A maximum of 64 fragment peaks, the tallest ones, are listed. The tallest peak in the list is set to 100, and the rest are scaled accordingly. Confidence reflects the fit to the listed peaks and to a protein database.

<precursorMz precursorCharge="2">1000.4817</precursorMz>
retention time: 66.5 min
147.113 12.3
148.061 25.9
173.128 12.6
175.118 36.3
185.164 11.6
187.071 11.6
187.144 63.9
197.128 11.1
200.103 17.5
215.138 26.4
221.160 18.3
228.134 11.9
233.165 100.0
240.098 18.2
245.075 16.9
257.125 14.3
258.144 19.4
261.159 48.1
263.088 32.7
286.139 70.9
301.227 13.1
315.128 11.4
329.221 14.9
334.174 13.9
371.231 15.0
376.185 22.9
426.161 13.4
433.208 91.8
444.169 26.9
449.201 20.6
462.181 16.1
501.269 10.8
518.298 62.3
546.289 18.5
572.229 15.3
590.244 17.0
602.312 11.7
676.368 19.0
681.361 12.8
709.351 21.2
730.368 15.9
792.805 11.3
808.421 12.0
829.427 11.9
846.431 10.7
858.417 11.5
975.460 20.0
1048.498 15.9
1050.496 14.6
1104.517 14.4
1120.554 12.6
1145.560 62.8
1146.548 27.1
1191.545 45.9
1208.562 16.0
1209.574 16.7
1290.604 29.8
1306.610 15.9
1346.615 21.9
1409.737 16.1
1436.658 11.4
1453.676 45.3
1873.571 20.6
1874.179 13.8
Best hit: FLDGIYVSEKGTVQQADE via the M+1 peak
P(correct): 0.90
Matched intensity: 60% | Precursor neutral mass: 1998.949 Da (M+1 peak) | Order not shown by the fragments: F1-L2, K10-V13, Q15-A16
Peak identities:
147.113 12.3 = unknown
148.061 25.9 = y_1
173.128 12.6 = unknown
175.118 36.3 = unknown
185.164 11.6 = unknown
187.071 11.6 = internal AD
187.144 63.9 = unknown
197.128 11.1 = unknown
200.103 17.5 = internal QA
215.138 26.4 = unknown
221.160 18.3 = unknown
228.134 11.9 = internal VQ
233.165 100.0 = a_2
240.098 18.2 = unknown
245.075 16.9 = y_2-H2O
257.125 14.3 = internal QQ
258.144 19.4 = internal EK
261.159 48.1 = b_2
263.088 32.7 = y_2
286.139 70.9 = internal LDG
301.227 13.1 = unknown
315.128 11.4 = internal QAD
329.221 14.9 = unknown
334.174 13.9 = internal GIY
371.231 15.0 = unknown
376.185 22.9 = b_3
426.161 13.4 = unknown
433.208 91.8 = b_4
444.169 26.9 = y_4-H2O
449.201 20.6 = internal DGIY
462.181 16.1 = y_4
501.269 10.8 = unknown
518.298 62.3 = a_5
546.289 18.5 = b_5
572.229 15.3 = y_5-H2O
590.244 17.0 = y_5
602.312 11.7 = unknown
676.368 19.0 = unknown
681.361 12.8 = a_6
709.351 21.2 = b_6
730.368 15.9 = unknown
792.805 11.3 = unknown
808.421 12.0 = b_7
829.427 11.9 = unknown
846.431 10.7 = unknown
858.417 11.5 = unknown
975.460 20.0 = y_9
1048.498 15.9 = unknown
1050.496 14.6 = unknown
1104.517 14.4 = y_10
1120.554 12.6 = unknown
1145.560 62.8 = unknown
1146.548 27.1 = unknown
1191.545 45.9 = y_11
1208.562 16.0 = unknown
1209.574 16.7 = unknown
1290.604 29.8 = y_12
1306.610 15.9 = unknown
1346.615 21.9 = unknown
1409.737 16.1 = b_13
1436.658 11.4 = y_13-NH3
1453.676 45.3 = y_13
1873.571 20.6 = unknown
1874.179 13.8 = unknown

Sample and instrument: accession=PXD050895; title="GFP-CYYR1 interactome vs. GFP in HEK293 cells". Organism: Homo sapiens. Recorded for this sample: strain: HEK293; material: cell lysate; extract: GFP-Trap affinity pull-down. Peptides were generated by digestion with trypsin. The spectra come from Q Exactive HF-X, and fragmentation was by HCD.